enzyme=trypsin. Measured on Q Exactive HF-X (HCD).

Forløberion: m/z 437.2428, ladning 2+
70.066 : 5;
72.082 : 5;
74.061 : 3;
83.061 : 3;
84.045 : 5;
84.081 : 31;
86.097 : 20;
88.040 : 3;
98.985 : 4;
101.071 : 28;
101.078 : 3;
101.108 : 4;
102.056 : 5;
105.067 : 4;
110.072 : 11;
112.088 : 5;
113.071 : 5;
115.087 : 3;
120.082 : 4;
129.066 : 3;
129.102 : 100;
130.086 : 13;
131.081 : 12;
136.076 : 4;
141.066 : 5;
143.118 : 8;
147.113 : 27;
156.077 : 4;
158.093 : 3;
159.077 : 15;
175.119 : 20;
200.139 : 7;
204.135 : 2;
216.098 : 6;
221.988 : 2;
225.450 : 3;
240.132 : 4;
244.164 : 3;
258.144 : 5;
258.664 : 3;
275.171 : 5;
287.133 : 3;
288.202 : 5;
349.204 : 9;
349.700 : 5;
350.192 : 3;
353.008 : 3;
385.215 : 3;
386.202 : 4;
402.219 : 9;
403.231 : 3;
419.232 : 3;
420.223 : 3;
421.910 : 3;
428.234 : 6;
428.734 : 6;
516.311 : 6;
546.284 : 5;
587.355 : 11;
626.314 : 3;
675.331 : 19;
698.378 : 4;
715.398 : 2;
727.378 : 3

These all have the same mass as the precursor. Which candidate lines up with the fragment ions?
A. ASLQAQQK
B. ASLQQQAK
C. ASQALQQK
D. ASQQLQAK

C - ASQALQQK. Ion matches (b and y): 6 for A, 4 for B, 10 for C and 6 for D.

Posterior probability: 99%
Peak identities: 147.11 -> y1 | 275.17 -> y2 | 403.23 -> y3 | 516.31 -> y4 | 258.66 -> y4++ | 587.36 -> y5 | 715.40 -> y6 | 159.08 -> b2 | 287.13 -> b3 | 727.38 -> b7 | 129.10 -> y1-H2O | 130.09 -> y1-NH3 | 258.14 -> y2-NH3 | 386.20 -> y3-NH3 | 698.38 -> y6-NH3 | 349.70 -> y6-NH3++ | 141.07 -> b2-H2O | 131.08 -> a2 | 428.23 -> prec-H2O++ | 428.73 -> prec-NH3++ | 84.05 -> imm(Q-NH3) | 84.08 -> imm(K-NH3) | 86.10 -> imm(L/I) | 101.07 -> imm(Q) | 101.11 -> imm(K)